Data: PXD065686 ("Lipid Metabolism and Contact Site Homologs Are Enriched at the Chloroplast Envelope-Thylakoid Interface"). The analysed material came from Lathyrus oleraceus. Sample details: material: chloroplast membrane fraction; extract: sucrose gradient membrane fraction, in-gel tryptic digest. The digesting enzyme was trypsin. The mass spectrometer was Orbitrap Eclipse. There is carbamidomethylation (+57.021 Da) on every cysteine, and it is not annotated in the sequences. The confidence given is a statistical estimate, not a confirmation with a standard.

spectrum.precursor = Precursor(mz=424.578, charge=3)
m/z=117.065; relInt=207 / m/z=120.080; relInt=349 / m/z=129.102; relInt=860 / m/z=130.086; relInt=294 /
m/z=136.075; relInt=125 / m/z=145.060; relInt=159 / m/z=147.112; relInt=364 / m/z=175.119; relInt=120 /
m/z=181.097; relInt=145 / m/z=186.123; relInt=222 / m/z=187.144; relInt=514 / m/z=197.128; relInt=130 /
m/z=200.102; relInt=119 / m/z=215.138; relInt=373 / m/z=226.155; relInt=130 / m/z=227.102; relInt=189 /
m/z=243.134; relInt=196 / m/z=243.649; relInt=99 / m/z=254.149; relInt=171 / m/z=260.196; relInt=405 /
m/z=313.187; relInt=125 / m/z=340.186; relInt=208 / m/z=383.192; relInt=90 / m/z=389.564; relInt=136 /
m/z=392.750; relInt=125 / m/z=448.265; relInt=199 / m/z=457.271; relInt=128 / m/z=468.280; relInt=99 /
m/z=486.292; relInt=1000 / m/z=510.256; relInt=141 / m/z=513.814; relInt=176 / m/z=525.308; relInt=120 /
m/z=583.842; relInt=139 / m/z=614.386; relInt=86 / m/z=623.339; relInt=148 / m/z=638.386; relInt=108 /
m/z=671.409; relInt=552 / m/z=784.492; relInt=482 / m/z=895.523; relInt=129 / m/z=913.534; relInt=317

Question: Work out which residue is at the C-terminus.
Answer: Lysine, K.

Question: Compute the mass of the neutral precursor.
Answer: 1270.712 Da [(m/z − 1.00728) × 3].

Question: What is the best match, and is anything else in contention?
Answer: SGTLELGKPELK (99%)

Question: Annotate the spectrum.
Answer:
y1 +K	147.112
y2 +L	260.196
y4 +PE	486.292
y4²⁺	243.649
y5 +K	614.386
y6 +G	671.409
y7 +L	784.492
y7²⁺	392.750
y8 +E	913.534
y8²⁺	457.271
y9²⁺ +L	513.814
b2 +SG	145.060
y1-H2O	129.102
y1-NH3	130.086
y4-H2O	468.280
y8-H2O	895.523
y8-H2O²⁺	448.265
y11-H2O²⁺	583.842
a2	117.065
int. GK	186.123
int. TL-CO	187.144
int. TL-H2O	197.128
int. TL	215.138
int. KP	226.155
int. PE	227.102
int. LE	243.134
int. PEL	340.186